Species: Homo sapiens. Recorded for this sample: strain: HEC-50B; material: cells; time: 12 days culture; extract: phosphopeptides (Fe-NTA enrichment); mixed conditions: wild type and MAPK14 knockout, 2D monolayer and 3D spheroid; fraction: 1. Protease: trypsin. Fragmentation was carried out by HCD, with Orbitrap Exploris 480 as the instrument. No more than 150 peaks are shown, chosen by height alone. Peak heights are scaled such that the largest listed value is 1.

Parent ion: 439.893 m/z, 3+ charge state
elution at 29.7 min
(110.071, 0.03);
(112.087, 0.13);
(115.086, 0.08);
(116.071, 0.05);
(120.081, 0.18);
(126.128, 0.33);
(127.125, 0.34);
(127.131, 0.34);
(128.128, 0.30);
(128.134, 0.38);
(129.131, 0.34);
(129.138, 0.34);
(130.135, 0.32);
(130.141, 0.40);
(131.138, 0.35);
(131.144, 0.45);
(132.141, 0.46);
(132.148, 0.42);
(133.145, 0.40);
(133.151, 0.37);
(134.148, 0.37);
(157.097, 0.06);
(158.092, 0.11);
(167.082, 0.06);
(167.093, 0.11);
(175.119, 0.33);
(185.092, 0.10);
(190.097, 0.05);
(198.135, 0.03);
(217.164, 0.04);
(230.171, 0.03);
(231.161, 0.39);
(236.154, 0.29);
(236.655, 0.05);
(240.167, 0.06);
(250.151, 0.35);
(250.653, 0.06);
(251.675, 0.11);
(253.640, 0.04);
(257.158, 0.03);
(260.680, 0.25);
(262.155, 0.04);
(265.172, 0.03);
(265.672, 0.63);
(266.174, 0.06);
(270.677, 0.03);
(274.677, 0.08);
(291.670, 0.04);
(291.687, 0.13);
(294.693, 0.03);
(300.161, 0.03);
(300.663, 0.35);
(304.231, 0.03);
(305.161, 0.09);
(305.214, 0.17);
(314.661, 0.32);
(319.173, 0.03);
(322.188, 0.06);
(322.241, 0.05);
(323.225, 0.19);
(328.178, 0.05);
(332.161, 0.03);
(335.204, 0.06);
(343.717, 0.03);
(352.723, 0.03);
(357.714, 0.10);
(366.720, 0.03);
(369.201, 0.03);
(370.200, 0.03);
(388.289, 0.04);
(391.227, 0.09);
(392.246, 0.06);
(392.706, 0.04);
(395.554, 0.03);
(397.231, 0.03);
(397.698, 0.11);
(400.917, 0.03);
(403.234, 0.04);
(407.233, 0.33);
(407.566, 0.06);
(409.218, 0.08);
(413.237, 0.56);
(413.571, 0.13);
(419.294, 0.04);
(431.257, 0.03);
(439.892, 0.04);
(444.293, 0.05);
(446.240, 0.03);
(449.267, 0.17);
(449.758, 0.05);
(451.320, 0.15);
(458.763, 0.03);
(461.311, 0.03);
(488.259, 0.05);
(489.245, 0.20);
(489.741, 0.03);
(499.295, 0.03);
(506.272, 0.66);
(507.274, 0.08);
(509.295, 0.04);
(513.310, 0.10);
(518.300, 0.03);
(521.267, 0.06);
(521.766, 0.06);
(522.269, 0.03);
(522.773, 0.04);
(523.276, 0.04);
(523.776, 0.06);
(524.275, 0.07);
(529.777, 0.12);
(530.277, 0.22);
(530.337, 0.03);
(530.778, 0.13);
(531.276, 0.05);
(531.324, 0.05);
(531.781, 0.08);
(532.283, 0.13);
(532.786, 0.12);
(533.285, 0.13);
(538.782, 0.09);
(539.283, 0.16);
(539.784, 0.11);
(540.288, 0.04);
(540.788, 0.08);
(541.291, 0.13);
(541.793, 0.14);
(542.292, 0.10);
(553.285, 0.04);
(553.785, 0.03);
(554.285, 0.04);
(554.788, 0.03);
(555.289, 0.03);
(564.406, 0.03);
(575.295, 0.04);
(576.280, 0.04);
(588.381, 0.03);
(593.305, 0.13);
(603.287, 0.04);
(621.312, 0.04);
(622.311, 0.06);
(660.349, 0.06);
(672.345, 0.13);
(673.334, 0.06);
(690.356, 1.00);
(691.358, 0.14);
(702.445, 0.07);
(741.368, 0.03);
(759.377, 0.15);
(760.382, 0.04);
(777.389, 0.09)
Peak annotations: 690.356 -> y6 | 506.272 -> y4 | 265.672 -> b2-98^2 | 132.141 -> reporter | 131.144 -> reporter | 132.148 -> reporter | 133.145 -> reporter | 130.141 -> reporter | 231.161 -> b1^2 | 128.134 -> reporter | 134.148 -> reporter | 133.151 -> reporter | 131.138 -> reporter | 127.125 -> reporter | 129.131 -> reporter | 127.131 -> reporter | 129.138 -> reporter | 126.128 -> reporter | 175.119 -> y1 | 407.233 -> prec-98^3 | 314.661 -> b2^2 | 130.135 -> reporter | 128.128 -> reporter | 489.245 -> y4-17 | 120.081 -> immonium F | 305.214 -> intact tag | 759.377 -> y7-98 | 691.358 -> y6 isotope | 672.345 -> y6-18 | 112.087 -> immonium R-17 | 593.305 -> y5 | 397.698 -> b4-18^2 | 158.092 -> y1-17 | 357.714 -> b4-98^2 | 185.092 -> int. PS | 305.161 -> y2-17 | 507.274 -> y4 isotope | 409.218 -> y3 | 266.174 -> b2-98^2 isotope | 167.082 -> int. PS-18 | 157.097 -> int. PS-28 | 407.566 -> prec-98^3 isotope | 673.334 -> y6-17 | 322.188 -> y2 | 488.259 -> y4-18 | 449.758 -> b6-98^2 | 253.640 -> y4^2 | 760.382 -> y7-98 isotope | 575.295 -> y5-18 | 439.892 -> prec^3 | 576.280 -> y5-17 | 461.311 -> b1 | 530.337 -> b2-98 | 332.161 -> int. PSF
Putative peptide: [TMTpro]-RS[Phospho]PSPSFR [99%]
Modifications: a TMTpro tag on the N-terminus and phosphorylation on S2
Bond coverage: 7 of 7
Source protein: Choline-phosphate cytidylyltransferase A (PCYT1A, P49585)
Protein positions: 328-335
Order not shown by the fragments: none